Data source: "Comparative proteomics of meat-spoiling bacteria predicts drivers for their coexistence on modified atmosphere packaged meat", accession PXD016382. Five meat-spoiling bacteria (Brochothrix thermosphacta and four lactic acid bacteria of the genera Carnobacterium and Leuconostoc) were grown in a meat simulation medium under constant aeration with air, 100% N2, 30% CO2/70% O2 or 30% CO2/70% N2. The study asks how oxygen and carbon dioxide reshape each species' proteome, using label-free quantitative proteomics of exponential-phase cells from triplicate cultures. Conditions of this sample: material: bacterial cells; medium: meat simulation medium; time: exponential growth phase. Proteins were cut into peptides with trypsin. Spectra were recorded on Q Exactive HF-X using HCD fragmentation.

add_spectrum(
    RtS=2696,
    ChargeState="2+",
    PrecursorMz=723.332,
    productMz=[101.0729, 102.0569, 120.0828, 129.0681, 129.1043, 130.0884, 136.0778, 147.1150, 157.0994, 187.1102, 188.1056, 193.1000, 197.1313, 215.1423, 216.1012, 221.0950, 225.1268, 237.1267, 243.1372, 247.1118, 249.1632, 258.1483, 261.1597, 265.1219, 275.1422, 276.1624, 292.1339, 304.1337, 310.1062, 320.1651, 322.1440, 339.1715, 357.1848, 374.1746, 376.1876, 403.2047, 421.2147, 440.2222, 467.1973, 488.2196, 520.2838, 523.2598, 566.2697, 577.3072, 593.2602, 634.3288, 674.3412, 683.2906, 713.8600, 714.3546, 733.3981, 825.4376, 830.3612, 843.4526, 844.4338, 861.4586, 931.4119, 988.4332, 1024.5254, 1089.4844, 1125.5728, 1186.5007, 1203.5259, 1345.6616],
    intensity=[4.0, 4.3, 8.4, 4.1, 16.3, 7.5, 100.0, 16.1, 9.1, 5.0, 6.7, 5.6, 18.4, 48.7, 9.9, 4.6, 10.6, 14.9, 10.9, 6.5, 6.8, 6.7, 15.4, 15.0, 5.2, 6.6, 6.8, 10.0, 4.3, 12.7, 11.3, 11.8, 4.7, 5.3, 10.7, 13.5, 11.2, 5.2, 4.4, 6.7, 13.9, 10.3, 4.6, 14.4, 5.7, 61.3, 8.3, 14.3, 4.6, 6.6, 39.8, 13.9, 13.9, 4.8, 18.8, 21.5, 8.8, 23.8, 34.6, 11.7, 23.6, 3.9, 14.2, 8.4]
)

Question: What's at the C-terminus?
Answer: Lysine [K].

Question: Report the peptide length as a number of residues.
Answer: 12 residues in total.

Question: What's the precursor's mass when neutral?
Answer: 1444.649 Da = 2 × (m/z − 1.00728).

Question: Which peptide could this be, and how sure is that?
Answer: EINTGTFC(+57.02)FDNK [near certain]

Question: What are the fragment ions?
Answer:
147.1150  y1
261.1597  y2
376.1876  y3
523.2598  y4
683.2906  y5
830.3612  y6
931.4119  y7
988.4332  y8
1089.4844  y9
1203.5259  y10
243.1372  b2
357.1848  b3
129.1043  y1-H2O
130.0884  y1-NH3
1186.5007  y10-NH3
593.2602  y10-H2O^2
225.1268  b2-H2O
339.1715  b3-H2O
440.2222  b4-H2O
102.0569  a1
215.1423  a2
374.1746  NTGT internal
120.0828  immonium F
Probable co-eluting peptide: VGYTYQVGGPFEK (2+), giving b2 157.0994, b3 320.1651, b4 421.2147, y4 520.2838, y5 577.3072, y6 634.3288, y7 733.3981, y8 861.4586, y9 1024.5254, y10 1125.5728, y12 1345.6616